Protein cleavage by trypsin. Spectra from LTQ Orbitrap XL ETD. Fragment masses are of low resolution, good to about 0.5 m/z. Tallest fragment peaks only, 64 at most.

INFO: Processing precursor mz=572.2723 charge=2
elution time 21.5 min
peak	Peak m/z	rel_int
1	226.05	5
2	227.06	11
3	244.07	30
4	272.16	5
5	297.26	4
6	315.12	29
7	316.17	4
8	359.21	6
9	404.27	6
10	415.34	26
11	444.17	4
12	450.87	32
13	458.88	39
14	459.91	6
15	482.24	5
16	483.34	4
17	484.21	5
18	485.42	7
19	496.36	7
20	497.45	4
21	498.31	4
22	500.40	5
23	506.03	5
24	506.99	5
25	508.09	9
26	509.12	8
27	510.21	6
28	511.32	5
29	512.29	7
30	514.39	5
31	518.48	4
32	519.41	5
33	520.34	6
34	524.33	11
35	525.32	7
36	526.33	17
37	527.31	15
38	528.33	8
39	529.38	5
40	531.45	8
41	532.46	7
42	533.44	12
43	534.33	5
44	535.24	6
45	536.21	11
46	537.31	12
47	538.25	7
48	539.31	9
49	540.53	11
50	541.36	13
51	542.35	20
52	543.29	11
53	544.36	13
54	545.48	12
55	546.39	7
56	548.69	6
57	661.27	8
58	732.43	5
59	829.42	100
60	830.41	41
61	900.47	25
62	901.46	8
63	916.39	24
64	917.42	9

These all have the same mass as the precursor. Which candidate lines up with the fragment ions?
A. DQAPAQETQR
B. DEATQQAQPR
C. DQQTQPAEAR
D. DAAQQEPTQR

Candidate A. Count of matched b and y ions: 12 for A, 4 for B, 6 for C and 3 for D.

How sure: 0.99
Matched peaks: 404.27 -> y3 +TQR, 661.27 -> y5 +QE, 732.43 -> y6 +A, 829.42 -> y7 +P, 415.34 -> y7++, 900.47 -> y8 +A, 450.87 -> y8++, 244.07 -> b2 +DQ, 315.12 -> b3 +A, 226.05 -> b2-H2O, 227.06 -> b2-NH3, 297.26 -> b3-H2O, 830.41 -> y7 M+1, 901.46 -> y8 M+1